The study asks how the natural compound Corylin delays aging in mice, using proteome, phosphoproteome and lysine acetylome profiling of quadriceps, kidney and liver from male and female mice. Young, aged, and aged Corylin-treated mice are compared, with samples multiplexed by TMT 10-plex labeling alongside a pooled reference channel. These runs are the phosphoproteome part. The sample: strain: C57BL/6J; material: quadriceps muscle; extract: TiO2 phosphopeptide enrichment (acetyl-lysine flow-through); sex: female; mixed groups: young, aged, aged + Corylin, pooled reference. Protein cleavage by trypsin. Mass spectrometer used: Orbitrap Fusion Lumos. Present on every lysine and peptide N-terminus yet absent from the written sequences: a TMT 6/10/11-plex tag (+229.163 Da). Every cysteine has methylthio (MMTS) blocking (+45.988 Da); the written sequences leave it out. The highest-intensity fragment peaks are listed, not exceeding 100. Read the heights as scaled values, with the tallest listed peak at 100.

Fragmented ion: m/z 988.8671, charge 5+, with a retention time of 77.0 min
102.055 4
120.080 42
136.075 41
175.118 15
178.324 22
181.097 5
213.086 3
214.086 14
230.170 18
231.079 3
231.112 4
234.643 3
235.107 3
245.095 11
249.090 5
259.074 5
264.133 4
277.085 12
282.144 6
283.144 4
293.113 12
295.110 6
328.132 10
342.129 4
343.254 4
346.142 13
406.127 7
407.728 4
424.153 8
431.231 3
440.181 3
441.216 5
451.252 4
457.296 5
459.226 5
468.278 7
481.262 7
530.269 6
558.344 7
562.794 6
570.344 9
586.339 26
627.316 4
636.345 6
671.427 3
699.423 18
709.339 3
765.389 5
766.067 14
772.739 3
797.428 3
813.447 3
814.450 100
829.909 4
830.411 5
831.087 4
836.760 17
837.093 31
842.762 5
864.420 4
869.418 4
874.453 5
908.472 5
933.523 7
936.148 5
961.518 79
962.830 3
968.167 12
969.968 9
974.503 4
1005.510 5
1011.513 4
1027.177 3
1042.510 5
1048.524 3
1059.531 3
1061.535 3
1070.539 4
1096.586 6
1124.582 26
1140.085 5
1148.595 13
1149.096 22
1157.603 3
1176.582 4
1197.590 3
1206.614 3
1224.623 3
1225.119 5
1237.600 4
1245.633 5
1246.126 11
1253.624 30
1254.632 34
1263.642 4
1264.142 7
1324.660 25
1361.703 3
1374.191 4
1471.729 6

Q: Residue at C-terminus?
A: That is arginine (R).

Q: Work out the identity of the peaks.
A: 102.055 -> immonium E | 120.080 -> immonium F | 136.075 -> immonium Y | 175.118 -> y1 | 213.086 -> int PD | 230.170 -> whole tag | 231.079 -> int M(+15.99)T-H2O | 234.643 -> y3++ | 235.107 -> int SF | 245.095 -> int PM(+15.99) | 249.090 -> int M(+15.99)T | 259.074 -> int M(+15.99)E-H2O | 277.085 -> int M(+15.99)E | 293.113 -> int YE | 295.110 -> int FM(+15.99) | 328.132 -> int PM(+15.99)T-H2O | 343.254 -> b1 | 346.142 -> int PM(+15.99)T | 406.127 -> int M(+15.99)EE | 424.153 -> int FM(+15.99)E | 440.181 -> int FYE | 451.252 -> y3-NH3 | 457.296 -> b2 | 459.226 -> int PM(+15.99)TI | 468.278 -> y3 | 530.269 -> y8++ | 558.344 -> a3 | 570.344 -> int PDK | 586.339 -> b3 | 636.345 -> y10++ | 671.427 -> a4 | 699.423 -> b4 | 709.339 -> y5-NH3 | 765.389 -> y12++ | 797.428 -> b5-NH3 | 814.450 -> b5 | 829.909 -> y13++ | 830.411 -> y13++ 13C | 864.420 -> y14-H3PO4++ | 869.418 -> y19+++ | 933.523 -> a6 | 961.518 -> b6 | 969.968 -> y16-H3PO4++ | 1042.510 -> y8-NH3 | 1059.531 -> y8 | 1096.586 -> a7 | 1124.582 -> b7 | 1148.595 -> y17-H3PO4++ | 1149.096 -> y17-H3PO4++ 13C | 1197.590 -> y17++ | 1253.624 -> b8 | 1254.632 -> y19-H3PO4++ | 1324.660 -> b9 | 1361.703 -> y21-H3PO4++ | 1471.729 -> b10

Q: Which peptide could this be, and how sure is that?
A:
  LNEIDFYEAFM(+15.99)EEPM(+15.99)TIPDKPNS(+79.97)EEEIVSFVEEHRR (prob. 0.99)

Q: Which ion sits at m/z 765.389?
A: m/z 765.389: y12++, the last 12 residues (EEIVSFVEEHRR), charge 2+.

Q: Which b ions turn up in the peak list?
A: b1, b2, b3, b4, b5, b6, b7, b8, b9 and b10.

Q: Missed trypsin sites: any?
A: It contains 1, located after R35.